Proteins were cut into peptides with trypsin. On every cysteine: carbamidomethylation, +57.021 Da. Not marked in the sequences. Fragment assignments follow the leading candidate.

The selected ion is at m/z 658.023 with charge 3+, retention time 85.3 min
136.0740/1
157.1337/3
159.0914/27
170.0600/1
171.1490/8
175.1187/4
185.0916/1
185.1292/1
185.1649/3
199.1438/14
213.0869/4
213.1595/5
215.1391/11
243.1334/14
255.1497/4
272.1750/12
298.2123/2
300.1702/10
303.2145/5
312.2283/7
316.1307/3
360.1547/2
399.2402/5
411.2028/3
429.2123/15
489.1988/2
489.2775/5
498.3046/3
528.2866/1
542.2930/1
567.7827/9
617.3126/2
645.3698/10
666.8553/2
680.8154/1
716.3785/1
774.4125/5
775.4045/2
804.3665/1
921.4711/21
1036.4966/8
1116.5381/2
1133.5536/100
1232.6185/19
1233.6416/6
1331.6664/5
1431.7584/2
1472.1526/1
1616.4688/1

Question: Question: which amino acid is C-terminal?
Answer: R (arginine).

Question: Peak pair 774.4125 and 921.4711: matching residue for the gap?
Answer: A gap of 147.0586 fits phenylalanine (F), residue mass 147.0684.

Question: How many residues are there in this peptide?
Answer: Residue count: 17.

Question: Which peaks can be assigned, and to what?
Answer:
159.09,imm. W
171.15,internal-VV-28
175.12,y1
185.09,internal-PD-28
185.16,internal-LV-28
199.14,internal-VV
213.09,internal-PD
213.16,internal-LV
215.14,a2
243.13,b2
272.18,internal-WL-28
298.21,internal-VVV
300.17,internal-WL
303.21,y2
312.23,internal-LVV
316.13,internal-EW
360.15,internal-PDF
399.24,internal-WLV
411.20,b3-18
429.21,b3
489.20,internal-PDFE
489.28,y4
498.30,internal-WLVV
542.29,b4
645.37,y6
774.41,y7
921.47,y8
1036.50,y9
1116.54,y10-17
1133.55,y10
1232.62,y11

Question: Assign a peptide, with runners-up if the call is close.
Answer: IEWLVVVPDFEGVGEKR
Chance of being right: 99%
Alternative assignments: none in contention

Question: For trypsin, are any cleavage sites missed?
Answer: After K16; 1 in total.

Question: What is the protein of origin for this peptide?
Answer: YCII-related domain-containing protein (SMACR_05525, A0A8S8ZXJ2), residues 76 to 92.